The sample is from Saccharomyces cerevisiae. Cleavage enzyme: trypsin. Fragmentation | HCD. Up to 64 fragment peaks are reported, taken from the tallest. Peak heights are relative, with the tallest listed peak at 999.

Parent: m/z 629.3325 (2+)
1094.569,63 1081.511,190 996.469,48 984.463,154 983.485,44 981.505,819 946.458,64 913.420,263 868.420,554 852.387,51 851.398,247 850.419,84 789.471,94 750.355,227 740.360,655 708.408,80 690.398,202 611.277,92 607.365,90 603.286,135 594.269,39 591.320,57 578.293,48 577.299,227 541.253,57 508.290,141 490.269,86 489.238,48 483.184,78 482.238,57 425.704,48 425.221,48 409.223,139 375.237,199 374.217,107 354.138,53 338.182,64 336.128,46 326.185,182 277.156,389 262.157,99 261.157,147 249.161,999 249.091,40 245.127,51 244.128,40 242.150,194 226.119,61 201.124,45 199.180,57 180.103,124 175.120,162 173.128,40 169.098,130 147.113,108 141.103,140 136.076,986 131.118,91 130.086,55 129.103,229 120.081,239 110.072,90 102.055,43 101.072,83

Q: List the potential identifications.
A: YIIQYSDISR, probability 0.99

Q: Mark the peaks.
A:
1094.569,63 [none] 1081.511,190 [none] 996.469,48 [none] 984.463,154 [none] 983.485,44 [none] 981.505,819 [y(8)] 946.458,64 [none] 913.420,263 [none] 868.420,554 [y(7)] 852.387,51 [none] 851.398,247 [y(7)-NH3] 850.419,84 [none] 789.471,94 [none] 750.355,227 [none] 740.360,655 [y(6)] 708.408,80 [none] 690.398,202 [none] 611.277,92 [none] 607.365,90 [none] 603.286,135 [none] 594.269,39 [none] 591.320,57 [none] 578.293,48 [none] 577.299,227 [y(5)] 541.253,57 [none] 508.290,141 [none] 490.269,86 [y(4)] 489.238,48 [none] 483.184,78 [none] 482.238,57 [none] 425.704,48 [y(7)-H2O^2] 425.221,48 [none] 409.223,139 [none] 375.237,199 [y(3)] 374.217,107 [none] 354.138,53 [none] 338.182,64 [none] 336.128,46 [none] 326.185,182 [none] 277.156,389 [b(2)] 262.157,99 [none] 261.157,147 [none] 249.161,999 [a(2)] 249.091,40 [none] 245.127,51 [y(2)-NH3] 244.128,40 [none] 242.150,194 [IQ internal] 226.119,61 [none] 201.124,45 [IS internal] 199.180,57 [none] 180.103,124 [none] 175.120,162 [y(1)] 173.128,40 [IS-CO internal] 169.098,130 [none] 147.113,108 [none] 141.103,140 [none] 136.076,986 [immonium Y] 131.118,91 [none] 130.086,55 [none] 129.103,229 [none] 120.081,239 [none] 110.072,90 [none] 102.055,43 [none] 101.072,83 [immonium Q]